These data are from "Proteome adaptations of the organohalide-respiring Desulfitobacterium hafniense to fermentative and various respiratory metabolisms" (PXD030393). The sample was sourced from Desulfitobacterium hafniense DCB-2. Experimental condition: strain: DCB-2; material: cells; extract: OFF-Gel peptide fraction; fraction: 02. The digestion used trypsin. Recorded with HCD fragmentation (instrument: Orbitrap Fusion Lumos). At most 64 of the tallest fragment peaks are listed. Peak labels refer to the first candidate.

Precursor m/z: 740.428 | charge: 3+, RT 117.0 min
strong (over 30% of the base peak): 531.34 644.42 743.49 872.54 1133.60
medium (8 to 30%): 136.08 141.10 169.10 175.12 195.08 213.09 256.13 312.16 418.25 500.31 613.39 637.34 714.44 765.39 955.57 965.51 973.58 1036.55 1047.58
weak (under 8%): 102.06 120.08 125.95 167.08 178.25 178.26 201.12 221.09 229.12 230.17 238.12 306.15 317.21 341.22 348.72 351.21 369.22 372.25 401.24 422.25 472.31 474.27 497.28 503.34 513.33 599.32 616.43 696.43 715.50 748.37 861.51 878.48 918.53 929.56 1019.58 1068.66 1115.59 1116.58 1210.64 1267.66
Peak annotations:
175.12	y1 +R
474.27	y4 +GLE
637.34	y5 +Y
765.39	y6 +Q
878.48	y7 +L
965.51	y8 +S
1036.55	y9 +A
1133.60	y10 +P
317.21	b1 +[+229.1629]-S
418.25	b2 +T
531.34	b3 +L
644.42	b4 +L
743.49	b5 +V
872.54	b6 +E
973.58	b7 +T
748.37	y6-NH3
1115.59	y10-H2O
1116.58	y10-NH3
513.33	b3-H2O
955.57	b7-H2O
1068.66	b8-H2O
503.34	a3
616.43	a4
715.50	a5
141.10	internal PA-CO
169.10	internal PA
201.12	internal SL
221.09	internal YG
229.12	internal VE
238.12	internal PAS-H2O
256.13	internal PAS
369.22	internal LPAS
497.28	internal PASLQ
102.06	immonium E
136.08	immonium Y
230.17	intact tag
Interpretation: [+229.1629]-STLLVETLPASLQYGLER
Certainty: 99%
Modifications: a TMT 6/10/11-plex tag on the N-terminus
Calculated mass: 2218.2412 Da
Explained intensity: 76%
Source protein: Protein-arginine kinase (mcsB, B8G1T2)
Residues: 310-327
Precursor neutral mass: 2218.262 Da
Specificity: one end was not made by the enzyme
Order not fixed by the main ion series: G15-E17